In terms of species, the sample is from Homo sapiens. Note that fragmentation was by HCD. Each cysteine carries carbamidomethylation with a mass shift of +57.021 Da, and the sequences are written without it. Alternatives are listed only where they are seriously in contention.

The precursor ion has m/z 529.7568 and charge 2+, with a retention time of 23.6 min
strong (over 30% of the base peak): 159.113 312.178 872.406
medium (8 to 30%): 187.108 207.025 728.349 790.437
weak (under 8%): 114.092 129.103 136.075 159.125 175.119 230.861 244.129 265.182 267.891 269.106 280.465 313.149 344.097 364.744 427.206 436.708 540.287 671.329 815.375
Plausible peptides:
1) SVGSGMLDHR (confident)
Chemical formula: C42H71N15O15S | Calculated mass: 1057.4975 Da | Backbone bonds with an ion: 8 of 9 | From protein: Amyloid-beta A4 precursor protein-binding family A member 2 (APBA2, Q99767) | Residues: 8-17 | Species: Homo sapiens | Stretches of unproven order: S1-V2
Fragment annotation:
- a2, 159.11
- y1, 175.12
- b2, 187.11
- b3, 244.13
- y2, 312.18
- b4-18, 313.15
- y3, 427.21
- y8^2, 436.71
- y4, 540.29
- y5, 671.33
- y6, 728.35
- y7, 815.38
- y8, 872.41